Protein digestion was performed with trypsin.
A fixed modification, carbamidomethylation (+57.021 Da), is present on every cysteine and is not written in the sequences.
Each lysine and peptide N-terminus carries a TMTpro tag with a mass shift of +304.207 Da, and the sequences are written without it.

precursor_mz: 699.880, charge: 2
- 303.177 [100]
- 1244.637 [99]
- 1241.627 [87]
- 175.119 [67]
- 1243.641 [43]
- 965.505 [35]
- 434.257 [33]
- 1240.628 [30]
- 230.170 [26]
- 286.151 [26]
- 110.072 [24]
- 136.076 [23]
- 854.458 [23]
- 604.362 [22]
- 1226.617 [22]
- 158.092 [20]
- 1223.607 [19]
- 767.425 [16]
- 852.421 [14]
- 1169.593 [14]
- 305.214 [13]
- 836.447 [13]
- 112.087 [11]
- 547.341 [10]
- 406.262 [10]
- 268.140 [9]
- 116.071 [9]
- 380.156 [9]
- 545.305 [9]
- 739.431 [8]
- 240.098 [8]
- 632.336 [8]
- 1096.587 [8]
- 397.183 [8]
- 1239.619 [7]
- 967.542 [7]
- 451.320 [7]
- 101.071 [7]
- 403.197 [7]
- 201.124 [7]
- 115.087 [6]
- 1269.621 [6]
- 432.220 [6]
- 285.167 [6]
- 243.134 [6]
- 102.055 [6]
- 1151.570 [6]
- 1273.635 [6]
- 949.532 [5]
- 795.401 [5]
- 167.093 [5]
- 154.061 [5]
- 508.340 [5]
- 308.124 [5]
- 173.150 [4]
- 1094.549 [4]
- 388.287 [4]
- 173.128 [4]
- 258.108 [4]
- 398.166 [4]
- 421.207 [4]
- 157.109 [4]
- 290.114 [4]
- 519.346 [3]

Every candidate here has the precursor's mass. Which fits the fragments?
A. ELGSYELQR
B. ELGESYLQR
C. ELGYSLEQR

ELGYSLEQR, candidate C.

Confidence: confident
Fragment assignments: 101.071 -> immonium Q | 102.055 -> immonium E | 112.087 -> immonium R-NH3 | 136.076 -> immonium Y | 157.109 -> y1-H2O | 158.092 -> y1-NH3 | 173.128 -> int. SL-CO | 175.119 -> y1 | 201.124 -> int. SL | 240.098 -> int. EQ-H2O | 243.134 -> int. LE | 258.108 -> int. EQ | 285.167 -> y2-H2O | 286.151 -> y2-NH3 | 290.114 -> int. GYS-H2O | 303.177 -> y2 | 305.214 -> intact tag | 308.124 -> int. GYS | 406.262 -> a1 | 421.207 -> int. LGYS | 432.220 -> y3 | 434.257 -> b1 | 519.346 -> a2 | 545.305 -> y4 | 547.341 -> b2 | 604.362 -> b3 | 632.336 -> y5 | 739.431 -> a4 | 767.425 -> b4 | 795.401 -> y6 | 836.447 -> b5-H2O | 852.421 -> y7 | 854.458 -> b5 | 949.532 -> b6-H2O | 965.505 -> y8 | 967.542 -> b6 | 1096.587 -> b7